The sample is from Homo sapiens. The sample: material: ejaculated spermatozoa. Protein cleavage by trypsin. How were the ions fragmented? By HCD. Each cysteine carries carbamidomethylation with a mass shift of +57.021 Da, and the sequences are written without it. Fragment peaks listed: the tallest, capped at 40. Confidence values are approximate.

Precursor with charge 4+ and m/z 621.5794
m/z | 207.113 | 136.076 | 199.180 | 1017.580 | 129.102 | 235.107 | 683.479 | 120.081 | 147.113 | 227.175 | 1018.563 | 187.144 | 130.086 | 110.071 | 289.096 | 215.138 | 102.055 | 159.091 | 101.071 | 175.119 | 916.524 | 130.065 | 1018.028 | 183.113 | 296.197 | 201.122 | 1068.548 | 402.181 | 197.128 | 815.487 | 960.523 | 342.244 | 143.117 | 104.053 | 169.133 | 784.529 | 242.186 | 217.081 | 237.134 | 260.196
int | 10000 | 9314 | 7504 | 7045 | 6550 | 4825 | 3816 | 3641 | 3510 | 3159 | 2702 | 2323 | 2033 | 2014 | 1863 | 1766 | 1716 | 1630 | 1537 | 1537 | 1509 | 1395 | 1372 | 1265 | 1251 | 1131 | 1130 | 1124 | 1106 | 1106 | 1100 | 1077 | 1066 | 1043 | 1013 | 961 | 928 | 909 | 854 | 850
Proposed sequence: AYITDGGLNHVWDQETPVVLKK [90%]
PTMs: none; Chemical formula: C113H175N29O34; Calculated monoisotopic mass: 2482.2856 Da; Source protein: Dynein axonemal heavy chain 8 (DNAH8, Q96JB1); Protein positions: 299-320; Protein's organism: Homo sapiens; Order not fixed by the main ion series: A1-Y2, G6-E15, P17-K21
Interpreted peaks: imm(Q) 101.071; imm(E) 102.055; imm(H) 110.071; y1-H2O 129.102; y1-NH3 130.086; imm(Y) 136.076; y1 147.113; imm(W) 159.091; internal PV-CO 169.133; internal IT-CO 187.144; internal PV 197.128; a2 207.113; internal IT 215.138; internal TD 217.081; b2 235.107; internal HV 237.134; internal LK 242.186; internal PVV 296.197; y6^2 342.244; y6 683.479; y7 784.529; y17^2 960.523; y18^2 1018.028; y19^2 1068.548